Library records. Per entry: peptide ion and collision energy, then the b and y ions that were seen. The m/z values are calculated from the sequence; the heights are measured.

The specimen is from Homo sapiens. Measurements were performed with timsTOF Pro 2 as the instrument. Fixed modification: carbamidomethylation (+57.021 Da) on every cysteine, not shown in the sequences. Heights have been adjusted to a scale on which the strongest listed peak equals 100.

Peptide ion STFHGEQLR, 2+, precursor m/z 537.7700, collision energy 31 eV
416.262 / 43 (y3)
473.214 / 68 (b4)
545.304 / 42 (y4)
602.326 / 100 (y5)
739.385 / 66 (y6)
886.453 / 87 (y7)

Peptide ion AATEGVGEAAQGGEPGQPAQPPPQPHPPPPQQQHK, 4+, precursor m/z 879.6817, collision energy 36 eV
284.172 / 71 (y2)
528.783 / 83 (y9++)
529.262 / 51 (b6)
586.283 / 38 (b7)
786.363 / 19 (b9)
806.921 / 75 (y14++)
855.447 / 100 (y15++)
857.400 / 73 (b10)
919.476 / 36 (y16++)
985.458 / 35 (b11)
1003.521 / 76 (y18++)
1099.501 / 17 (b13)
1228.544 / 36 (b14)

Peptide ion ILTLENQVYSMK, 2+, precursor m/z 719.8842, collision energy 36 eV
227.175 / 44 (b2)
278.153 / 43 (y2)
328.223 / 34 (b3)
365.185 / 44 (y3)
441.307 / 15 (b4)
528.249 / 100 (y4)
570.350 / 20 (b5)
627.317 / 22 (y5)
684.393 / 8 (b6)
755.376 / 55 (y6)
812.451 / 17 (b7)
869.419 / 34 (y7)
911.520 / 8 (b8)
998.461 / 18 (y8)
1111.545 / 17 (y9)
1212.593 / 32 (y10)

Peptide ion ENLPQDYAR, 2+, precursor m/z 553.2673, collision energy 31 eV
244.093 / 12 (b2)
357.177 / 4 (b3)
409.219 / 13 (y3)
454.230 / 2 (b4)
524.246 / 10 (y4)
652.305 / 28 (y5)
697.315 / 4 (b6)
749.358 / 100 (y6)
862.442 / 5 (y7)
976.485 / 2 (y8)

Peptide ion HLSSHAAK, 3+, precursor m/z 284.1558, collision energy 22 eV
251.150 / 84 (b2)
425.214 / 100 (b4)
426.246 / 40 (y4)
513.278 / 18 (y5)
562.273 / 75 (b5)

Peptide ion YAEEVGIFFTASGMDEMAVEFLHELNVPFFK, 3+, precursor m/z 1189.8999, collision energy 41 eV
235.108 / 100 (b2)
364.150 / 31 (b3)
493.193 / 31 (b4)
538.302 / 33 (y4)
592.261 / 38 (b5)
649.283 / 11 (b6)
762.367 / 47 (b7)
909.435 / 29 (b8)
910.974 / 61 (y15++)
1056.504 / 22 (b9)
1127.040 / 11 (y19++)
1130.599 / 37 (y9)
1157.551 / 29 (b10)
1170.556 / 11 (y20++)
1256.598 / 29 (y22++)
1403.666 / 26 (y24++)

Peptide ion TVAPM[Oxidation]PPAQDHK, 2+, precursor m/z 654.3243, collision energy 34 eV
284.172 / 37 (y2)
369.213 / 42 (b4)
527.257 / 16 (y4)
598.294 / 42 (y5)
695.347 / 37 (y6)
792.400 / 100 (y7)
939.435 / 40 (y8)
1036.488 / 33 (y9)

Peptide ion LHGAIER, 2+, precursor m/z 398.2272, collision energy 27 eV
251.150 / 20 (b2)
304.162 / 31 (y2)
379.209 / 21 (b4)
417.246 / 100 (y3)
492.293 / 18 (b5)

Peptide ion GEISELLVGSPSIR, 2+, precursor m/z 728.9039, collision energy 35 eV
288.203 / 11 (y2)
300.155 / 20 (b3)
387.187 / 20 (b4)
472.288 / 11 (y4)
516.230 / 14 (b5)
559.320 / 49 (y5)
616.341 / 100 (y6)
629.314 / 34 (b6)
715.410 / 40 (y7)
742.398 / 29 (b7)
828.494 / 20 (y8)
841.467 / 50 (b8)
941.578 / 20 (y9)
985.520 / 10 (b10)
1157.652 / 9 (y11)

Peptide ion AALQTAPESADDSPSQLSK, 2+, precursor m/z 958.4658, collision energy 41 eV
234.145 / 42 (y2)
256.166 / 58 (b3)
384.224 / 45 (b4)
485.272 / 100 (b5)
556.309 / 90 (b6)
659.372 / 40 (y6)
746.404 / 43 (y7)
782.404 / 12 (b8)
861.431 / 12 (y8)
869.436 / 13 (b9)
940.473 / 39 (b10)
976.458 / 26 (y9)
1263.570 / 14 (y12)
1360.623 / 49 (y13)
1431.660 / 12 (y14)

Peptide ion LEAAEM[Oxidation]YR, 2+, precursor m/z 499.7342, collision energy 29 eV
243.134 / 100 (b2)
338.182 / 58 (y2)
485.218 / 39 (y3)
614.260 / 24 (y4)
685.297 / 73 (y5)
756.334 / 33 (y6)
885.377 / 24 (y7)